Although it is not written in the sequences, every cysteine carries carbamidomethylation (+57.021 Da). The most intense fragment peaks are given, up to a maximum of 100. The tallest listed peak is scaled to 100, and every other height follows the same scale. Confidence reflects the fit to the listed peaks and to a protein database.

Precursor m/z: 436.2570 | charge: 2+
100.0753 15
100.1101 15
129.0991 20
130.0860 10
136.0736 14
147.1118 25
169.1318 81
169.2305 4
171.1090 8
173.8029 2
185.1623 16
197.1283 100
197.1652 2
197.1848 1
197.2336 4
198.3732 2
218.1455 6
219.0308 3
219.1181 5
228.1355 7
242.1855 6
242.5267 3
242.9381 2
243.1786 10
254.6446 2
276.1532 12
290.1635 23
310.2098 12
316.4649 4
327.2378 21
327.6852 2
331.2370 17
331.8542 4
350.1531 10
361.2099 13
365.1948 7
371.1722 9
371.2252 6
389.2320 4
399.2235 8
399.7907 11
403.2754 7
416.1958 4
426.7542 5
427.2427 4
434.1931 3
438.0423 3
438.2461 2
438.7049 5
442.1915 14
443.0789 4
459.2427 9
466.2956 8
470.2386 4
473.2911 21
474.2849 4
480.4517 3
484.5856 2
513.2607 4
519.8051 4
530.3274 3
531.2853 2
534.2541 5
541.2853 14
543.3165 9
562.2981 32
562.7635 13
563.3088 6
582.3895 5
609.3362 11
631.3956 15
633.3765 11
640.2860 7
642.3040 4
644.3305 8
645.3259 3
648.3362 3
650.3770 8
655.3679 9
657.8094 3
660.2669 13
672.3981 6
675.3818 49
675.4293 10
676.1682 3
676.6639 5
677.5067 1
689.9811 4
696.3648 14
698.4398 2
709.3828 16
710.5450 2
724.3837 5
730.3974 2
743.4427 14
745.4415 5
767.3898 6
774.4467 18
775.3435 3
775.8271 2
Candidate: PVLCALAK, 98%
Chemical formula: C39H70N10O10S
Intensity explained: 38%
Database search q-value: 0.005
Ions assigned:
y1	147.1118
y2	218.1455
y3	331.2370
y5	562.2981
y6	675.3818
y7	774.4467
b2	197.1283
b3	310.2098
b4	470.2386
b5	541.2853
y1-NH3	130.0860
a2	169.1318
precursor-H2O 2+	427.2427
internal CALA	416.1958

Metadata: The biological material was derived from Homo sapiens. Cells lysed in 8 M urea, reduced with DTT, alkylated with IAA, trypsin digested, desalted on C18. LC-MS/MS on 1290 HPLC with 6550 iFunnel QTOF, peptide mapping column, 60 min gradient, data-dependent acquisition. The sample: strain: HepaRG; material: differentiated HepaRG cells. Digestion enzyme: trypsin. Mass spectrometer: 6550 iFunnel Q-TOF LC/MS.